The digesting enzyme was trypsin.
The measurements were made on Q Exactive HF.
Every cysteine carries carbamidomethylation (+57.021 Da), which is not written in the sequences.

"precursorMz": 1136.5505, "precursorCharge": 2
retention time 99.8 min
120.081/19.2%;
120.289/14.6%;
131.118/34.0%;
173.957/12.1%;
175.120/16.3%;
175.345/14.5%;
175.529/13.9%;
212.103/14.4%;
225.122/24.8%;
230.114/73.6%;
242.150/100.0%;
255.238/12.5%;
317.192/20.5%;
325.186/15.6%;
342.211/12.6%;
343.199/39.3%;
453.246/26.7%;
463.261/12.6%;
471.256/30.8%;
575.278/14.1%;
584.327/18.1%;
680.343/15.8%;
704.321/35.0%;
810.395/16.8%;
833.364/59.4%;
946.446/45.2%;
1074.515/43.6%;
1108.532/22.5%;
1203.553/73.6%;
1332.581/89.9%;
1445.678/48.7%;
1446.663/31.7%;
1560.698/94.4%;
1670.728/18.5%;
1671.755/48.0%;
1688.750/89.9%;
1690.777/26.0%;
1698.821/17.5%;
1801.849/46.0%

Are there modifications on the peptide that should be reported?
No, none to report.

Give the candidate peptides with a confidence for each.
LQTQIQDLEEQLEEEEAAR
Probability correct: 0.99

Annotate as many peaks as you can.
  175.12 y1
  212.10 internal-QT-H2O
  225.12 b2-NH3
  230.11 internal-QT
  242.15 b2
  317.19 y3
  325.19 b3-H2O
  343.20 b3
  453.25 b4-H2O
  471.26 b4
  575.28 y5
  704.32 y6
  810.40 b7-NH3
  833.36 y7
  946.45 y8
  1074.52 y9
  1203.55 y10
  1332.58 y11
  1445.68 y12
  1560.70 y13
  1670.73 y14-H2O
  1671.76 y14-NH3
  1688.75 y14
  1801.85 y15

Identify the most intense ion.
The signal at m/z 242.150 corresponds to b2, namely the first 2 residues (LQ), charge 1+.